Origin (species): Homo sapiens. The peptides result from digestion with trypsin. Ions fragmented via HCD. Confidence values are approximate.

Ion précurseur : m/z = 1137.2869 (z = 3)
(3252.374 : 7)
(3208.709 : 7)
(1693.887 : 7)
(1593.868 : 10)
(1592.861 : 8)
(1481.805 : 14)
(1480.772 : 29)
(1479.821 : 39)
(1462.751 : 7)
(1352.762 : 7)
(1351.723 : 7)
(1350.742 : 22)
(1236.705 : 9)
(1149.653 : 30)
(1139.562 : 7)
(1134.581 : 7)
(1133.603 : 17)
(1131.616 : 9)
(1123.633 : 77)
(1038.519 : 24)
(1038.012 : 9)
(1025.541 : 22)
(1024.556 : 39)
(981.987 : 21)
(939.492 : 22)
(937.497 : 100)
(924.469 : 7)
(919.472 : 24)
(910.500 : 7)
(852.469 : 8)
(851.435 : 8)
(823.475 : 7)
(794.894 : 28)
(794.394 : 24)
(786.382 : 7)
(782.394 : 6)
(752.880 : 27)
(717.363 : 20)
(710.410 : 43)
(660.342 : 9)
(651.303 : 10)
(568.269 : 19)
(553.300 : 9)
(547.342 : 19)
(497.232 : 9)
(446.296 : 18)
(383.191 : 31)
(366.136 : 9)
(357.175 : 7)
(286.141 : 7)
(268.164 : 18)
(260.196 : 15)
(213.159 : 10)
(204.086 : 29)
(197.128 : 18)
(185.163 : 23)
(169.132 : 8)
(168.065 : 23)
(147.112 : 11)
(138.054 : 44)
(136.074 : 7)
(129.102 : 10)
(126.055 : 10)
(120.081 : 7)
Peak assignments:
ion	m/z
y(1) +K	147.112
y(2) +L	260.196
y(4) +SV	446.296
y(5) +T	547.342
y(6) +Y	710.410
y(9) +NSI	1024.556
y(10) +V	1123.633
y(11) +I	1236.705
y(12) +N	1350.742
y(13) +E	1479.821
y(14) +I	1592.861
b(2) +LV	213.159
b(8)	852.469
b(11) +PTV	1149.653
y(1)-H2O	129.102
y(13)-NH3	1462.751
a(2)	185.163
p-NH3^3	1131.616
int. PVA	268.164
int. SPT	286.141
int. IEN	357.175
int. PVAD	383.191
int. PVADN	497.232
int. PPTKE	553.300
int. PVADNA	568.269
immonium Y	136.074
y(14) isotope	1593.868
Call: LVPPTKESPTVPVADNATIENIVNSIYTSVLK - 90%
PTMs: none
Chemical formula: C153H253N37O50
Calculated monoisotopic mass: 3408.8392 Da
Precursor error: -0.1 ppm
Explained intensity: 45%
From protein: Fibrous sheath-interacting protein 2 (FSIP2, Q5CZC0)
Location: 6231-6262
Protein's organism: Homo sapiens
Observed mass: 3408.839 Da